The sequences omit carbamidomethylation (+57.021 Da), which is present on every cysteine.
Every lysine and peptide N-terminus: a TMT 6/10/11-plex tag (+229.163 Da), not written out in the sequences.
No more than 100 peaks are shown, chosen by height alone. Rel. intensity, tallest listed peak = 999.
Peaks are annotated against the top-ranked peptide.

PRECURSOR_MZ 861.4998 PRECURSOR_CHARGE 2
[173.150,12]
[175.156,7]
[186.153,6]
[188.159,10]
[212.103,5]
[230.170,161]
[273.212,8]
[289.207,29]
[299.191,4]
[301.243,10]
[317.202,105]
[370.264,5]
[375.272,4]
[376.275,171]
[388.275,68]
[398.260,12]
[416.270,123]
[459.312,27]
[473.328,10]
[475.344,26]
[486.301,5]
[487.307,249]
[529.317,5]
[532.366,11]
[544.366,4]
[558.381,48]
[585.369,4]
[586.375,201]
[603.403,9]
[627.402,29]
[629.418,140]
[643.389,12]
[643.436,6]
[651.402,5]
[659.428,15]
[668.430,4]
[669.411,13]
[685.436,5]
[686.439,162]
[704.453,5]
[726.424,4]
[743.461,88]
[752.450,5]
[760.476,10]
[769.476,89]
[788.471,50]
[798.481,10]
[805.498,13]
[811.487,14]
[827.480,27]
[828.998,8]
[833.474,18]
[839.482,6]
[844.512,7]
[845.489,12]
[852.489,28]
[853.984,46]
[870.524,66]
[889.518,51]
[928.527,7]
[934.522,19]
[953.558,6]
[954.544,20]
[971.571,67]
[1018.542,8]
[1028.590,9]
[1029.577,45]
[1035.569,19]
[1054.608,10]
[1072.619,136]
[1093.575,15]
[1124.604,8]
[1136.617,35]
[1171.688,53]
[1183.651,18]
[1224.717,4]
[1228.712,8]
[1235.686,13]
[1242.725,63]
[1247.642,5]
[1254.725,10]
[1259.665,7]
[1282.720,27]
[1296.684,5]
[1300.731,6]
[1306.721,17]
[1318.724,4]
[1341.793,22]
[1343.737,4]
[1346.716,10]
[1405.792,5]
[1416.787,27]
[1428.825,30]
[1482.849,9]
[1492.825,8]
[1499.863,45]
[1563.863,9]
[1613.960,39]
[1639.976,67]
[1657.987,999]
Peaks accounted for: 487.307 -> b3, 586.375 -> b4, 376.275 -> y1, 686.439 -> y5, 230.170 -> whole tag, 629.418 -> y4, 1072.619 -> y9-CH4SO, 416.270 -> b2, 317.202 -> b1, 769.476 -> y6-CH4SO, 388.275 -> a2, 971.571 -> y8-CH4SO, 870.524 -> y7-CH4SO, 1242.725 -> y11-CH4SO, 1171.688 -> y10-CH4SO, 889.518 -> b7, 788.471 -> b6, 558.381 -> a4, 1029.577 -> b9-CH4SO, 1136.617 -> y9, 289.207 -> a1, 852.489 -> precursor-H2O^2, 1282.720 -> b12-CH4SO, 459.312 -> a3, 475.344 -> y2, 1341.793 -> y12-CH4SO, 1035.569 -> y8, 934.522 -> y7, 833.474 -> y6, 1183.651 -> b11-CH4SO, 1306.721 -> y11, 1093.575 -> b9, 1235.686 -> y10, 669.411 -> b5-H2O, 398.260 -> b2-H2O, 532.366 -> y3, 760.476 -> a6, 1346.716 -> b12, 1018.542 -> b8-H2O, 1405.792 -> y12, 212.103 -> GPG internal, 1247.642 -> b11, 1318.724 -> a12
Rank 1: SVAVTTTM[+15.9949]GPGVK
Match probability: 99%
Modifications: oxidation on M8
Formula: C69[13C]8H134N16[15N]2O23S
Intensity explained: 58%
Protein's organism: Staphylococcus aureus
Measured neutral mass: 1720.985 Da
Residues whose order the peaks leave open: none

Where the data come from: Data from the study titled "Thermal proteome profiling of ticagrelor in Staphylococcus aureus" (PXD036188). The specimen is from Staphylococcus aureus. Two-dimensional thermal proteome profiling (temperature and ticagrelor concentration) was used to find proteins whose stability or abundance changes when Staphylococcus aureus lysate or live cells are exposed to the antiplatelet drug ticagrelor. This was part of a study of drug combinations in Gram-positive bacteria, where ticagrelor synergised with cationic antibiotics. The sample: tmt mix: ticagrelor doses and temperatures (2D thermal proteome profiling). Peptides were produced with trypsin as the protease. Recorded on Q Exactive.